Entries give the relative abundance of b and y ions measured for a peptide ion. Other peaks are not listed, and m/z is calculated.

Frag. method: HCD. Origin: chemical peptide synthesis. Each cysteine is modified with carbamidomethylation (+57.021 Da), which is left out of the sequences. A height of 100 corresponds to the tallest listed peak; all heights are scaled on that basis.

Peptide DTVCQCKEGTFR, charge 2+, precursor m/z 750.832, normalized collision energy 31
mass=175.119;height=18 [y1],mass=217.082;height=34 [b2],mass=316.150;height=13 [b3],mass=322.187;height=9 [y2]
mass=423.235;height=6 [y3],mass=449.216;height=3 [y7 2+],mass=476.181;height=11 [b4],mass=480.257;height=44 [y4]
mass=513.245;height=5 [y8 2+],mass=593.261;height=100 [y9 2+],mass=604.240;height=3 [b5],mass=609.299;height=40 [y5]
mass=642.795;height=55 [y10 2+],mass=693.319;height=45 [y11 2+],mass=737.394;height=32 [y6],mass=764.270;height=4 [b6]
mass=892.365;height=1 [b7],mass=897.425;height=62 [y7],mass=1021.408;height=10 [b8],mass=1025.483;height=47 [y8]
mass=1185.514;height=78 [y9],mass=1284.582;height=9 [y10],mass=1326.545;height=2 [b11]

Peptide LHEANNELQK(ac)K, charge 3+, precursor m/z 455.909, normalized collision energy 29
mass=147.113;height=15 [y1],mass=251.150;height=33 [b2],mass=279.684;height=7 [y4 2+],mass=283.140;height=5 [b5 2+]
mass=317.218;height=54 [y2],mass=340.162;height=10 [b6 2+],mass=380.193;height=24 [b3],mass=404.683;height=8 [b7 2+]
mass=445.277;height=61 [y3],mass=451.230;height=18 [b4],mass=558.361;height=100 [y4],mass=565.273;height=30 [b5]
mass=679.316;height=50 [b6],mass=687.404;height=10 [y5],mass=801.446;height=2 [y6],mass=808.358;height=30 [b7]
mass=1049.501;height=2 [b9]

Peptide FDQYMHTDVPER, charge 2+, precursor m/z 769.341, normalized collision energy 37
mass=175.119;height=43 [y1],mass=263.103;height=18 [b2],mass=391.161;height=37 [b3],mass=401.214;height=37 [y3]
mass=427.212;height=13 [y7 2+],mass=500.283;height=100 [y4],mass=615.310;height=15 [y5],mass=716.357;height=35 [y6]
mass=853.416;height=52 [y7],mass=984.457;height=33 [y8],mass=1147.520;height=15 [y9]

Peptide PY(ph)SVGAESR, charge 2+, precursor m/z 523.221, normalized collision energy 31
mass=175.119;height=10 [y1],mass=262.151;height=54 [y2],mass=341.090;height=62 [b2],mass=391.194;height=7 [y3]
mass=428.122;height=30 [b3],mass=462.231;height=9 [y4],mass=519.252;height=65 [y5],mass=527.190;height=20 [b4]
mass=584.212;height=4 [b5],mass=618.321;height=23 [y6],mass=655.249;height=7 [b6],mass=705.353;height=100 [y7]
mass=784.291;height=12 [b7],mass=948.382;height=63 [y8]

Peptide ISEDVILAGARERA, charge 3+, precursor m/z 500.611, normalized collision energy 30
mass=201.123;height=9 [b2],mass=246.156;height=1 [y2],mass=365.701;height=2 [y7 2+],mass=422.243;height=4 [y8 2+]
mass=478.785;height=11 [y9 2+],mass=528.320;height=15 [y10 2+],mass=585.833;height=20 [y11 2+],mass=650.354;height=46 [y12 2+]
mass=659.358;height=2 [y6],mass=693.870;height=100 [y13 2+]

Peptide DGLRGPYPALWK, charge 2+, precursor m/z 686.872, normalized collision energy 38
mass=147.113;height=62 [y1],mass=286.140;height=1 [b3],mass=333.192;height=69 [y2],mass=380.193;height=10 [b7 2+]
mass=428.719;height=24 [b8 2+],mass=442.241;height=16 [b4],mass=446.276;height=13 [y3],mass=464.238;height=7 [b9 2+]
mass=499.262;height=6 [b5],mass=517.313;height=1 [y4],mass=613.819;height=1 [b11 2+],mass=614.366;height=10 [y5]
mass=629.359;height=9 [y11 2+],mass=759.378;height=74 [b7],mass=856.431;height=3 [b8],mass=927.468;height=100 [b9]
mass=1040.552;height=68 [b10],mass=1226.632;height=7 [b11]